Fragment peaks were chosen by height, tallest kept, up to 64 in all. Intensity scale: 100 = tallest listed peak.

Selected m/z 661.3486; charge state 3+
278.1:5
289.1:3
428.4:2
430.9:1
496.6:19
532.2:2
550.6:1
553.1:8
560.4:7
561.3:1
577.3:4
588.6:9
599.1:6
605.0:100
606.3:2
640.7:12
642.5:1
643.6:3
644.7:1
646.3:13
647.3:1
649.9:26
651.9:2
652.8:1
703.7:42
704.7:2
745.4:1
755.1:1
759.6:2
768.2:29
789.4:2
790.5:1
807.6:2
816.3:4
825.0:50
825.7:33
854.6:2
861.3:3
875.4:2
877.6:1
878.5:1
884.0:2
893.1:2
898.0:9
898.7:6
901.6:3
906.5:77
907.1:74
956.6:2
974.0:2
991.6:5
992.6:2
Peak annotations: 496.6 -> y8++ or b9++, 553.1 -> y9++, 560.4 -> b5-NH3, 561.3 -> b5-NH3 13C, 577.3 -> b5, 588.6 -> y10++, 605.0 -> y15+++, 646.3 -> y11++, 703.7 -> y12++, 768.2 -> y13++, 825.0 -> y14++, 861.3 -> b8-NH3, 906.5 -> y15++
ID: GLYNEDDALPFKPYVIK
Match probability: 99%
Elemental formula: C94H140N20O27; Calculated mass: 1981.0197 Da; Error: +2.2 ppm; Explained intensity: 61%; Backbone bonds with an ion: 7 of 16; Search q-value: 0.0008

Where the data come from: The study's record names Bathymodiolus thermophilus and Bathymodiolus azoricus. The sample: material: gill tissue. The sample was digested using trypsin. Fragment m/z values are accurate only to about 0.5.